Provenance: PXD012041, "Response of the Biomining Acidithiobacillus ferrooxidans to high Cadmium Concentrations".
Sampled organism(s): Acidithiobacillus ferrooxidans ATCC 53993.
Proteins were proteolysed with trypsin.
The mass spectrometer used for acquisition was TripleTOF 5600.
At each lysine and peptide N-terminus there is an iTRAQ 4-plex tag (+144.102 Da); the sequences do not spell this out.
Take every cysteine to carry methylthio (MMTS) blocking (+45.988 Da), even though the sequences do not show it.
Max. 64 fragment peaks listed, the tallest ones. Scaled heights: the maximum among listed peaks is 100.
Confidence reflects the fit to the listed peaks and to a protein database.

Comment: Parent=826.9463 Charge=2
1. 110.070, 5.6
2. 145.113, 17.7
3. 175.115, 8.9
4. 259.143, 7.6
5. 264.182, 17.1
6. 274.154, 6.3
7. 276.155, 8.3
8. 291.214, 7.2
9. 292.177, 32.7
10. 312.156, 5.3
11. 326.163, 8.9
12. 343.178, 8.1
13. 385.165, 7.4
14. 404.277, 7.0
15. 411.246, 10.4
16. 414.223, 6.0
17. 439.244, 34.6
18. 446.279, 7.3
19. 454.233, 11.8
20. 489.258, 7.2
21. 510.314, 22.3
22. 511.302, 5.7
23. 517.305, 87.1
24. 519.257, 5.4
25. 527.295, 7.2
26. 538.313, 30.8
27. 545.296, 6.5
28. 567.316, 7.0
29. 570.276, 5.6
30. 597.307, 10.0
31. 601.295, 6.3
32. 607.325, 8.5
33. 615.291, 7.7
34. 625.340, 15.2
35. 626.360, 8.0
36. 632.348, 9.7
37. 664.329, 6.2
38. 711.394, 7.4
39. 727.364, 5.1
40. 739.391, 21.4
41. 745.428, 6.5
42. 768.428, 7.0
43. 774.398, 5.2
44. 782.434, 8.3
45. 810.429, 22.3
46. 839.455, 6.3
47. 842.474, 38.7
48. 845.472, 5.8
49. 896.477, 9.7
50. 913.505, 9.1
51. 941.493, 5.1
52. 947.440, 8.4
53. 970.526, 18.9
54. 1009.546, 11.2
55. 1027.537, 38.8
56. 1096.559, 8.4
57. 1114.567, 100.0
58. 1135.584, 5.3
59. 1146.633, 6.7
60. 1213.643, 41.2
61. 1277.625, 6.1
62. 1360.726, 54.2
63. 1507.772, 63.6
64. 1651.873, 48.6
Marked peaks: 175.115 is y1, 446.279 is y4, 517.305 is y5, 632.348 is y6, 745.428 is y7, 842.474 is y8, 913.505 is y9, 970.526 is y10, 1027.537 is y11, 1114.567 is y12, 1213.643 is y13, 607.325 is y13 2+, 1360.726 is y14, 292.177 is b1, 439.244 is b2, 538.313 is b3, 625.340 is b4, 739.391 is b6, 810.429 is b7, 1135.584 is b10, 259.143 is y2-NH3, 896.477 is y9-NH3, 1009.546 is y11-H2O, 1096.559 is y12-H2O, 264.182 is a1, 411.246 is a2, 510.314 is a3, 711.394 is a6, 1651.873 is precursor
Proposed sequence: FFVSGGAPLDAGITR isolated at M+1 [fairly high, 90%]
Modified residues: only the fixed ones | Bond coverage: 12 of 14 | Measured neutral mass: 1651.878 Da (M+1 peak)